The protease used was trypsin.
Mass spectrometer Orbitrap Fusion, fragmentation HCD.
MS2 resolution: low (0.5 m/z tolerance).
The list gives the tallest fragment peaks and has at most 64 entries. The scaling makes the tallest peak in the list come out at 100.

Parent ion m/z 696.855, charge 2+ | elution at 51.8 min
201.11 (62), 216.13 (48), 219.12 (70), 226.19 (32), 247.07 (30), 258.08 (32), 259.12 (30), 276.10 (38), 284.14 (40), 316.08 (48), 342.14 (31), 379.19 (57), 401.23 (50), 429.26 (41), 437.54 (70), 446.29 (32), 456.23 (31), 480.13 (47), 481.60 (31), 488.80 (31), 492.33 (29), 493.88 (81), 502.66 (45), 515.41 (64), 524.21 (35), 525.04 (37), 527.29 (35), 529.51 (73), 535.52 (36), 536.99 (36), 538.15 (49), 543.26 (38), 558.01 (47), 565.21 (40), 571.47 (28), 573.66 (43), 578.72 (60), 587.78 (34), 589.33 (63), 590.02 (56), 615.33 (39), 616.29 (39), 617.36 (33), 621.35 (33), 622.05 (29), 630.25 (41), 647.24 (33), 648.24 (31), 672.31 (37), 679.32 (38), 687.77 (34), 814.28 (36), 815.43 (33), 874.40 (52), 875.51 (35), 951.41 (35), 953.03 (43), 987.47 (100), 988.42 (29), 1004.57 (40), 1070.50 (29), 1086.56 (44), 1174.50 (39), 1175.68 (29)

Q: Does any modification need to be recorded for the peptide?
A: Yes, record oxidation on M2.

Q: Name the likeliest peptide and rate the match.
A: QM(ox)GLSDKDIVALS
Assignment confidence: secure

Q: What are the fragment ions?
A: 219.12 is y2, 617.36 is y6, 276.10 is b2, 446.29 is b4, 1004.57 is b9, 1174.50 is b11, 258.08 is b2-18, 687.77 is prec-18^2+, 1175.68 is b11 isotope

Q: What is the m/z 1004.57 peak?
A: The ion at m/z 1004.57 is b9, corresponding to the first 9 residues (QMGLSDKDI), charge 1+.

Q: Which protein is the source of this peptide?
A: L-ascorbate peroxidase 1, cytosolic (APX1, Q05431), residues 148 to 160; number of other genes with the same peptide: 1.

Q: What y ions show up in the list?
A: y2 and y6.

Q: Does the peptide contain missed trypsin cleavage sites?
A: 1, C-terminal to K7.